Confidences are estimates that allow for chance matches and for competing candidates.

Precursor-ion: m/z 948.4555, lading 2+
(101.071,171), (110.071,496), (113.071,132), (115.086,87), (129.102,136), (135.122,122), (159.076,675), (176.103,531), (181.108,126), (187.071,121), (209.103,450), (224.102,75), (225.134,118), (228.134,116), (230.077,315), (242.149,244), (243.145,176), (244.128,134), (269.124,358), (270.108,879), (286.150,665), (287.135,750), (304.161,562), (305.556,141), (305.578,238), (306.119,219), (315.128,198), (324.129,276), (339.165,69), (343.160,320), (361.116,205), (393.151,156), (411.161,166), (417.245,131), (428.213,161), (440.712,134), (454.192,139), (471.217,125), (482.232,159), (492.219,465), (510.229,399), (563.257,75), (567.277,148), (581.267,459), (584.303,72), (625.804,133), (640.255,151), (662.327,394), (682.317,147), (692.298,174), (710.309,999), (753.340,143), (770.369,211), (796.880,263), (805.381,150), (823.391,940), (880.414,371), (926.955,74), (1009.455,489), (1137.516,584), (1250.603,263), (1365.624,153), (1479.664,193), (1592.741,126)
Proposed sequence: HADSVAELGEQIDNLQR[+0.9840] (very likely, 90%)
Chemical formula: C78H126N24O31
Error: -3.0 ppm
Neutral mass: 1894.896 Da
Stretches of unproven order: H1-A2
Fragment assignments:
176.103,y1 +R[+0.9840]
304.161,y2 +Q
417.245,y3 +L
209.103,b2 +HA
324.129,b3 +D
411.161,b4 +S
510.229,b5 +V
581.267,b6 +A
710.309,b7 +E
823.391,b8 +L
880.414,b9 +G
440.712,b9²⁺
1009.455,b10 +E
1137.516,b11 +Q
1250.603,b12 +I
625.804,b12²⁺
1365.624,b13 +D
1479.664,b14 +N
1592.741,b15 +L
796.880,b15²⁺
159.076,y1-NH3
286.150,y2-H2O
287.135,y2-NH3
306.119,b3-H2O
393.151,b4-H2O
492.219,b5-H2O
563.257,b6-H2O
692.298,b7-H2O
805.381,b8-H2O
181.108,a2
482.232,a5
682.317,a7
187.071,AD internal
228.134,NL internal
230.077,DN internal
242.149,QI internal
315.128,GEQ internal
343.160,IDN internal
428.213,LGEQ internal
471.217,QIDN internal
101.071,imm. Q
110.071,imm. H

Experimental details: The sample was obtained from Mus musculus. Sample conditions: treatment: pulsed SILAC heavy lysine diet. Protease for the digest: trypsin. The fragments were produced by HCD.